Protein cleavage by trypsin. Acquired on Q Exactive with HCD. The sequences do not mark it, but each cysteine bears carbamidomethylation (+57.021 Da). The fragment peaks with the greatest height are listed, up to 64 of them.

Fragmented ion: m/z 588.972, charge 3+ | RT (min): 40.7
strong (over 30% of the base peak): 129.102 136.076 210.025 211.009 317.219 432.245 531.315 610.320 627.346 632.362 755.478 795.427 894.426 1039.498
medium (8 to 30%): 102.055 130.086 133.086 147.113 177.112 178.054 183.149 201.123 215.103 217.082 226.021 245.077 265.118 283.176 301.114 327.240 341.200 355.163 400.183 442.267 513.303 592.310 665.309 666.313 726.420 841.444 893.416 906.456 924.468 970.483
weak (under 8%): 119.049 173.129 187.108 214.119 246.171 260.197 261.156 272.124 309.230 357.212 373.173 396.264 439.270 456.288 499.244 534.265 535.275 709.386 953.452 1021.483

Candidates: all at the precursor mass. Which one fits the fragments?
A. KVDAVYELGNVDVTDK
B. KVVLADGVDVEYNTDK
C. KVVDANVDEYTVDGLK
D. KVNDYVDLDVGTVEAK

(C)
Matched b and y ions stand at 2 for A, 2 for B, 16 for C and 1 for D.

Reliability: high
Fragment ions: Imm-E (102.055), y1-H2O (129.102), y1-NH3 (130.086), Imm-Y (136.076), y1 (147.113), int TV-CO (173.129), int VD-CO (187.108), int TV (201.123), int NV (214.119), int VD (215.103), int DE-CO (217.082), int DE (245.077), y2 (260.197), int YT (265.118), int VDG (272.124), int DAN (301.114), b3-H2O (309.230), y3 (317.219), b3 (327.240), int TVDG (373.173), int VDAN (400.183), y4 (432.245), b4 (442.267), b5 (513.303), y5 (531.315), b6-NH3 (610.320), b6 (627.346), y6 (632.362), b7-NH3 (709.386), b7 (726.420), y7 (795.427), b8 (841.444), y8-H2O (906.456), y8 (924.468), b9-NH3 (953.452), b9 (970.483), y9-H2O (1021.483), y9 (1039.498)